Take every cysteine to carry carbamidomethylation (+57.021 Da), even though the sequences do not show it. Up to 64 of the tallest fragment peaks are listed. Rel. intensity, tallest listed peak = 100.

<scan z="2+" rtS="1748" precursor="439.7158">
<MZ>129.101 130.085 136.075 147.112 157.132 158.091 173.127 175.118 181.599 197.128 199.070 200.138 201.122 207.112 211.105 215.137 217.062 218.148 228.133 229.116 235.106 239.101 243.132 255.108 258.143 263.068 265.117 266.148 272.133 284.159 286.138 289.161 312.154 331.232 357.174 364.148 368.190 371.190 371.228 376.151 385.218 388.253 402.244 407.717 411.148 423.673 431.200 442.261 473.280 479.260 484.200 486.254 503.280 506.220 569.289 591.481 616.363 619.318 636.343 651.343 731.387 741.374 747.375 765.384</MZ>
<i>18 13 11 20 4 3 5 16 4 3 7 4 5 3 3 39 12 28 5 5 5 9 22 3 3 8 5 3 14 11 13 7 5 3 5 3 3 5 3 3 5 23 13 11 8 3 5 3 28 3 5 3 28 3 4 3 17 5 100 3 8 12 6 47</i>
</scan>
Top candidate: M(ox)DLDGLAK
Certainty: near certain
Mods: oxidation on M1 | Formula: C36H63N9O14S | Error: -5.1 ppm | Share of listed intensity explained: 35% | Bonds covered: 7 of 7 | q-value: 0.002 | Observed mass: 877.417 Da
Identified fragments: 218.148 [y_2], 503.280 [y_5], 388.253 [y_4], 147.112 [y_1], 129.101 [y_1-H2O], 616.363 [y_6], 130.085 [y_1-NH3], 286.138 [internal LDG], 407.717 [parent-CH4SO 2+], 731.387 [y_7], 263.068 [b_2], 199.070 [b_2-CH4SO], 357.174 [internal DGLA], 484.200 [b_5-CH4SO], 201.122 [y_2-NH3], 431.200 [parent-NH3 2+], 312.154 [b_3-CH4SO], 200.138 [y_2-H2O], 376.151 [b_3], 331.232 [y_3], 486.254 [y_5-NH3], 371.228 [y_4-NH3]

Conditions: Proteins were digested with trypsin. Spectra were acquired by HCD fragmentation; the instrument was Orbitrap Fusion Lumos.